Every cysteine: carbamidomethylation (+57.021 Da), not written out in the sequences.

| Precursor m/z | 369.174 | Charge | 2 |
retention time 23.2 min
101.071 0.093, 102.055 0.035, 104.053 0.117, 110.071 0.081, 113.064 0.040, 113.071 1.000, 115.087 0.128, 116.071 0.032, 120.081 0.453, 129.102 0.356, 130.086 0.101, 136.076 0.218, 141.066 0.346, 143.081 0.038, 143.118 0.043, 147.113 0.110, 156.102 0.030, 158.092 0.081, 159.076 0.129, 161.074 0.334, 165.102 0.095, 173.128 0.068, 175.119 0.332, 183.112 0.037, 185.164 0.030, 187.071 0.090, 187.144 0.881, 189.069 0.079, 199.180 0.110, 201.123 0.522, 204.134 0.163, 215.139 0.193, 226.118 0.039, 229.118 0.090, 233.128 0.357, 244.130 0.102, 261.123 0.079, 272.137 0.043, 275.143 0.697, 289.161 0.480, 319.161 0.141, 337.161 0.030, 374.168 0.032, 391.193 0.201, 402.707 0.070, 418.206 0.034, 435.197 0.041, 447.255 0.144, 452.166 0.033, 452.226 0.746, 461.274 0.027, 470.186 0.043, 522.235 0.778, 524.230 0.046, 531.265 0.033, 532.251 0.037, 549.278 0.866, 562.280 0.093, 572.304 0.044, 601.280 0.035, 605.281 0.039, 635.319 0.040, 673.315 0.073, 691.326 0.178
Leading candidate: GMPYGGR (0.99)
Chemical formula: C31H48N10O9S; Species: Homo sapiens; Order taken from the database: G1-M2
Annotation:
* 104.053 = imm(M)
* 136.076 = imm(Y)
* 158.092 = y1-NH3
* 161.074 = a2
* 175.119 = y1
* 189.069 = b2
* 272.137 = y3-NH3
* 275.143 = y5++
* 289.161 = y3
* 435.197 = y4-NH3
* 452.226 = y4
* 532.251 = y5-NH3
* 549.278 = y5

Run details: Sample: Homo sapiens. Sample details: material: tumor tissue; clinical group: adamantinomatous craniopharyngioma. Digestion of the proteins employed trypsin. The instrument in this experiment was Q Exactive Plus; ions were fragmented by HCD.